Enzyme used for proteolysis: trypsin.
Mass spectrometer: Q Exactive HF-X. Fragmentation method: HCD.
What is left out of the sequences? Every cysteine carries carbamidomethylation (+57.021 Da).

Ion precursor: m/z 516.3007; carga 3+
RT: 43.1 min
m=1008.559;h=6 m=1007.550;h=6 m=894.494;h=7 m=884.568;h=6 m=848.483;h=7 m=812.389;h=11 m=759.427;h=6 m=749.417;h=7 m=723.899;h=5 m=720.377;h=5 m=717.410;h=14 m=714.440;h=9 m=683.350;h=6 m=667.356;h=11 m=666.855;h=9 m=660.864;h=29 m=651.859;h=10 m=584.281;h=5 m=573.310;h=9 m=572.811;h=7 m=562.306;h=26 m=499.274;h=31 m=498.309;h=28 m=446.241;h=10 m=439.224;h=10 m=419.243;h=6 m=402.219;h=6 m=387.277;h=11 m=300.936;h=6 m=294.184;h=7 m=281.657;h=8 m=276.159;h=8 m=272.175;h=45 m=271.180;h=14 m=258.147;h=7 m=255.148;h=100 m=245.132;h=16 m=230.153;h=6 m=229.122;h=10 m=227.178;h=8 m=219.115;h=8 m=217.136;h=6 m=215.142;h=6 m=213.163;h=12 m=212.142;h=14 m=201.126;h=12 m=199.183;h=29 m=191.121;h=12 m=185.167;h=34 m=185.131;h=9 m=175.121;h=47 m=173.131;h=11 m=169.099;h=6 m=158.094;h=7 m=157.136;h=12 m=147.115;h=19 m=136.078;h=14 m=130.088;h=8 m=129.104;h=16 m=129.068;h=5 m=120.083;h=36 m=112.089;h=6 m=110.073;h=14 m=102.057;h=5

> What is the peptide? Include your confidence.
IIARPYLGTPGNFK
Posterior probability: 90%

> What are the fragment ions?
* 112.089 = imm R-NH3
* 120.083 = imm F
* 129.104 = y1-H2O
* 130.088 = y1-NH3
* 136.078 = imm Y
* 147.115 = y1
* 199.183 = a2
* 227.178 = b2
* 281.657 = y5^2
* 294.184 = y2
* 562.306 = y5
* 651.859 = y12-H2O^2
* 660.864 = y12^2
* 714.440 = b6
* 717.410 = y13^2
* 720.377 = y7

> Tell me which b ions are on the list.
b2 and b6.

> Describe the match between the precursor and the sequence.
m/z (calc) = 516.2962; error = +8.7 ppm.